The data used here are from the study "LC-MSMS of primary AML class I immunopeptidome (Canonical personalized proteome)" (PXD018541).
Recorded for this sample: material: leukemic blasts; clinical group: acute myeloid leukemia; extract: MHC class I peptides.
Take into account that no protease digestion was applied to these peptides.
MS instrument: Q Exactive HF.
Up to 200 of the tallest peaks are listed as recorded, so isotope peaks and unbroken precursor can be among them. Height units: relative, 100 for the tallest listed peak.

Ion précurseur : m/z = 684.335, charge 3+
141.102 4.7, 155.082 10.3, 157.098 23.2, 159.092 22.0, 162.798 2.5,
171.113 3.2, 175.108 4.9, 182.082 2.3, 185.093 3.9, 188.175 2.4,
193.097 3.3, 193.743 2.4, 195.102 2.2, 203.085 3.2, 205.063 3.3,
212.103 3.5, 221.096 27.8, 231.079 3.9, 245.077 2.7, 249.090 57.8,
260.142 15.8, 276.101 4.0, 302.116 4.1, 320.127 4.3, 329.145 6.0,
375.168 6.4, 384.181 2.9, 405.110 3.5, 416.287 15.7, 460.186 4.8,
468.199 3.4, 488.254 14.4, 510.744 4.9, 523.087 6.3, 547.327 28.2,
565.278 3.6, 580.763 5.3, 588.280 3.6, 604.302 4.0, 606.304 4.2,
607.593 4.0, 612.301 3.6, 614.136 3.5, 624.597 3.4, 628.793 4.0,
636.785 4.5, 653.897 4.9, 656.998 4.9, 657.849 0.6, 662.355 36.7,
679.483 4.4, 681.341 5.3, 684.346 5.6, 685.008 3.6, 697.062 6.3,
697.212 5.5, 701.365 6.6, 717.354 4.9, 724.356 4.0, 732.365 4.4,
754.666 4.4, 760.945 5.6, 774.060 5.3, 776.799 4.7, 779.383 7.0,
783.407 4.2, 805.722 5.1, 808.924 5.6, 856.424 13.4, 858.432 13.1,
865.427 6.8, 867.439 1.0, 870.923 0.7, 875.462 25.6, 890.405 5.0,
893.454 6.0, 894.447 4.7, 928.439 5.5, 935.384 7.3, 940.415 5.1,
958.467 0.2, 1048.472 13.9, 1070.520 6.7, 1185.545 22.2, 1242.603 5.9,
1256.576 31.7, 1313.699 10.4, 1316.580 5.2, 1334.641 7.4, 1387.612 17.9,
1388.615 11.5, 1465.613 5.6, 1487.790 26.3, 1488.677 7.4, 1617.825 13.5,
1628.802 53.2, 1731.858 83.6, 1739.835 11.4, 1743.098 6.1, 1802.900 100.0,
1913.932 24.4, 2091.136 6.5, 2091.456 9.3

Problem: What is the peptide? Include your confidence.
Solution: {"M[+15.9949]TADETRNLQNVDMKIGV": "99%"}

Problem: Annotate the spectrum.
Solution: 157.098 -> y2-H2O, 171.113 -> IG internal, 175.108 -> y2, 185.093 -> b2-CH4SO, 221.096 -> a2, 231.079 -> b2-H2O, 245.077 -> DE internal, 249.090 -> b2, 260.142 -> MK internal, 302.116 -> b3-H2O, 320.127 -> b3, 329.145 -> NVD internal, 375.168 -> DMK internal, 416.287 -> y4, 460.186 -> NVDM internal, 468.199 -> b8^2+, 488.254 -> DMKI internal, 547.327 -> y5, 636.785 -> b11-H2O^2+, 662.355 -> y6, 808.924 -> y14^2+, 858.432 -> y8-NH3, 875.462 -> y8, 893.454 -> y16-NH3^2+, 935.384 -> b8, 958.467 -> b17-H2O^2+, 1048.472 -> b9, 1487.790 -> y13, 1731.858 -> y15, 1802.900 -> y16